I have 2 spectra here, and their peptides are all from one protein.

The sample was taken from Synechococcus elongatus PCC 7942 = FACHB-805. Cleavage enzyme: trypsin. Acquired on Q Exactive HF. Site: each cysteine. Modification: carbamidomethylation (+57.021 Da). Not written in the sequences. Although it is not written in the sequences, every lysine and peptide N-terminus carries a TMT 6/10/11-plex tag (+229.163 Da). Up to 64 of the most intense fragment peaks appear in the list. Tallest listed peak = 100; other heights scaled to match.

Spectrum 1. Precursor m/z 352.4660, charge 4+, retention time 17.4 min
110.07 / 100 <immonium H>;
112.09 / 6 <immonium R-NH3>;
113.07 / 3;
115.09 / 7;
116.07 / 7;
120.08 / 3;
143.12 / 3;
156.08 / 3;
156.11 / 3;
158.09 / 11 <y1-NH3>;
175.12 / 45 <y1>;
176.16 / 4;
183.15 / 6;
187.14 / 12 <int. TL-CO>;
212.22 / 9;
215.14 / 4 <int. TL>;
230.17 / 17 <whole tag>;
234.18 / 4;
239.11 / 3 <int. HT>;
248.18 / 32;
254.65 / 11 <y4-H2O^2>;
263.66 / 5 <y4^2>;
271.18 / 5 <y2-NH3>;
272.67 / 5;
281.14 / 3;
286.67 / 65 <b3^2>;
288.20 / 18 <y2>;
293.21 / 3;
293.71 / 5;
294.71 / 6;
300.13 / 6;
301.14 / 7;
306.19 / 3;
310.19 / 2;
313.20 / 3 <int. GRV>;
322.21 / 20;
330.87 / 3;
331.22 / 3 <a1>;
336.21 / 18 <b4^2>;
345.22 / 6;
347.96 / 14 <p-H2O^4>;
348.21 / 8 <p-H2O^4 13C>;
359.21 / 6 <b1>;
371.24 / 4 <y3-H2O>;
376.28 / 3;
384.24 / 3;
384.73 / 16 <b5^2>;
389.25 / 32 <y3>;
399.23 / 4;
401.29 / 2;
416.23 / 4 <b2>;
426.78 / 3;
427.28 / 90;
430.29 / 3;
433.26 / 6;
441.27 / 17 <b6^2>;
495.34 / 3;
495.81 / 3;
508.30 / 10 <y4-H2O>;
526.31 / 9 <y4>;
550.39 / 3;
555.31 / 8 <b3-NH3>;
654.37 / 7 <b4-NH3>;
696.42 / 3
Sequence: EGRVPLHTLR (confident, 99%)

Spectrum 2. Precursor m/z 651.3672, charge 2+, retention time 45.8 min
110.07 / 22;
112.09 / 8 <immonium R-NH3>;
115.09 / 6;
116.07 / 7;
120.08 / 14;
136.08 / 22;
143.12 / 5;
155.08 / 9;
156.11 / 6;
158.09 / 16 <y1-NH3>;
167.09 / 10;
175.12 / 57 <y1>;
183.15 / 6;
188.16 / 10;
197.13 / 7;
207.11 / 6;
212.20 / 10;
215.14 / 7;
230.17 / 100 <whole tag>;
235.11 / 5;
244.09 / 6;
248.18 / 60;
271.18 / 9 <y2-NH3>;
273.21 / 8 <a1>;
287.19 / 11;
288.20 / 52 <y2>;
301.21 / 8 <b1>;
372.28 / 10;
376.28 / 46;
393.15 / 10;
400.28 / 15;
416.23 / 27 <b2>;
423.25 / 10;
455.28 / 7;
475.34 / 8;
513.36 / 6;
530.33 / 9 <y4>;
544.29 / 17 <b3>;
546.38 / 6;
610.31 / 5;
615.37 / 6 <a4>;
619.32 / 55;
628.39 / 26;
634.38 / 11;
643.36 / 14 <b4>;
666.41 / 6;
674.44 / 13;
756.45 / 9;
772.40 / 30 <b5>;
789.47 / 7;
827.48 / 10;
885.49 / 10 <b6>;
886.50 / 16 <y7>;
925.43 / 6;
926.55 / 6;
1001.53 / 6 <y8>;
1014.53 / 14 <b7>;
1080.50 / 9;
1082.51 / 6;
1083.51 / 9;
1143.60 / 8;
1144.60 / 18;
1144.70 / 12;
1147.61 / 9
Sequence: ADQVELEIR (confident, 99%)
Likely co-fragmented peptide: GLIDQAVK (2+), giving y1 at 376.28, b2 at 400.28, y2 at 475.34, b3 at 513.36, y3 at 546.38, b4 at 628.39, y4 at 674.44, b5 at 756.45, y5 at 789.47, b6 at 827.48, b7 at 926.55

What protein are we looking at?
Small ribosomal subunit protein uS3 (rpsC, Q31L13).

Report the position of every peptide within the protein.
ADQVELEIR (61-69), EGRVPLHTLR (173-182).

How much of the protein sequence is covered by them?
They cover 8% of the protein, 19 of its 244 residues.